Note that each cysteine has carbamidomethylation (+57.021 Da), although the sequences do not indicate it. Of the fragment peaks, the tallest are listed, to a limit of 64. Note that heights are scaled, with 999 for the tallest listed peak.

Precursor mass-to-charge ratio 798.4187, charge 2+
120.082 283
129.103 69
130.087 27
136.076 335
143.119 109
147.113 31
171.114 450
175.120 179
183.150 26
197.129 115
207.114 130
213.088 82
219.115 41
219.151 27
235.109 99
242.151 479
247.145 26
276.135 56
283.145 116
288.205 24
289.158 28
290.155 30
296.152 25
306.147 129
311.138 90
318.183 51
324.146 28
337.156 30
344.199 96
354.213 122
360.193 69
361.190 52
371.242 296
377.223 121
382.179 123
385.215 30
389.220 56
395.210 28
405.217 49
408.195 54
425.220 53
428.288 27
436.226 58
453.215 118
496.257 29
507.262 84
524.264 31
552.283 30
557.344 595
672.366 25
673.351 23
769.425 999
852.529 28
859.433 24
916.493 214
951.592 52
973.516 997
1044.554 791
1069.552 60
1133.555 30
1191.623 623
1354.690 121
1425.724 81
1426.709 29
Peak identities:
175.120	y_1
371.242	y_3
557.344	y_5
672.366	y_6
769.425	y_7
385.215	y_7^2
916.493	y_8
973.516	y_9
1044.554	y_10
1191.623	y_11
1354.690	y_12
1425.724	y_13
171.114	b_2
242.151	b_3
405.217	b_4
552.283	b_5
354.213	y_3-NH3
143.119	a_2
377.223	a_4
197.129	internal VP
207.114	internal AY-CO
213.088	internal PD
219.115	internal FA
235.109	internal AY
276.135	internal FAG
306.147	internal AAY
382.179	internal AYF
453.215	internal AAYF
120.082	imm. F
136.076	imm. Y
Leading candidate: VAAYFAGFPDSVPVR
Conf.: near certain
Modifications: none; Cleavages seen: 11 of 14; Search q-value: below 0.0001; Observed mass: 1594.823 Da; Residues whose order the peaks leave open: V1-A2, S11-V12, P13-V14

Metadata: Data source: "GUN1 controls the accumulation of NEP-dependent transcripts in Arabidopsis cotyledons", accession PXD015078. Sample: Arabidopsis thaliana. Sample conditions: strain: Col-0; genotype: wild type; material: seedlings (cotyledons); treatment: lincomycin; time: 6 days after sowing; extract: soluble protein fraction. The protease used was trypsin. The experiment used Q Exactive as its mass spectrometer.